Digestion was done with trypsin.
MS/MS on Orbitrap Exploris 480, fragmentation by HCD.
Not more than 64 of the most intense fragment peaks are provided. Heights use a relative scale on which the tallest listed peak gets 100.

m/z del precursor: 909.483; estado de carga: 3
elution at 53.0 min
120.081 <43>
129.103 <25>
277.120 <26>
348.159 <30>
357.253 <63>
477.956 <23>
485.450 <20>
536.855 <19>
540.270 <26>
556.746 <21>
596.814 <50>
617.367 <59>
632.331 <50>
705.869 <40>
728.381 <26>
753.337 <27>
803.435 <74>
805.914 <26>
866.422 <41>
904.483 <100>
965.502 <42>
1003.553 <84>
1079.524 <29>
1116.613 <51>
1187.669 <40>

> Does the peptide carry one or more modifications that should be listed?
Nope.

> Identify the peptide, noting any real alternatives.
GHFEAGPGLVNLAFEAIVTGEPYPIK
How sure: 0.99
Alternatives: none close

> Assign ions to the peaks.
120.081 -> F immonium, 129.103 -> y1-H2O, 277.120 -> internal FE, 348.159 -> internal FEA, 357.253 -> y3, 540.270 -> b11^2, 596.814 -> b12^2, 617.367 -> y5, 632.331 -> b13^2, 705.869 -> b14^2, 753.337 -> b8, 803.435 -> y7, 805.914 -> b16^2, 866.422 -> b9, 904.483 -> y8, 965.502 -> b10, 1003.553 -> y9, 1079.524 -> b11, 1187.669 -> y11